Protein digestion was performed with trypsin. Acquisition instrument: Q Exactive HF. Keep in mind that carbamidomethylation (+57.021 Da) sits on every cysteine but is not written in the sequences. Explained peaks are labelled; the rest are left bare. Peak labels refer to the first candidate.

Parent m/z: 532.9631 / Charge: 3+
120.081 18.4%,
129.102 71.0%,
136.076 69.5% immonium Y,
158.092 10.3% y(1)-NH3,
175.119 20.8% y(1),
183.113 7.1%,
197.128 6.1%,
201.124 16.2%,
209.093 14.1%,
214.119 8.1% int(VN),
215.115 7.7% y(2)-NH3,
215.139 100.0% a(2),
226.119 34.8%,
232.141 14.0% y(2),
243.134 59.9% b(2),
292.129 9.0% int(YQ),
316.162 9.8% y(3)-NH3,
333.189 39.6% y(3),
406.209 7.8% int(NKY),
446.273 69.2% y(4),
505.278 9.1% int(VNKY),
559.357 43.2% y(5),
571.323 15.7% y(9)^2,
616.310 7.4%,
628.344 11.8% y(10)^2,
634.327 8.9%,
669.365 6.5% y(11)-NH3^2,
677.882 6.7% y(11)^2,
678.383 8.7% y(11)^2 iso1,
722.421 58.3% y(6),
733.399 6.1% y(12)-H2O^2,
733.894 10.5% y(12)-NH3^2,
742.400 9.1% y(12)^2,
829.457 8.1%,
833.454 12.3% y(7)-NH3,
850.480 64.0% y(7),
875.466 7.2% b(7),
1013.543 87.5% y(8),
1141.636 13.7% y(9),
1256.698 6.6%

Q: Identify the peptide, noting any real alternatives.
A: LEVNKYQYLLTGR
Reliability: secure
Other contenders: none close

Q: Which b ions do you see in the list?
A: b2 and b7.

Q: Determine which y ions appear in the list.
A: y1, y2, y3, y4, y5, y6, y7, y8, y9, y10, y11 and y12.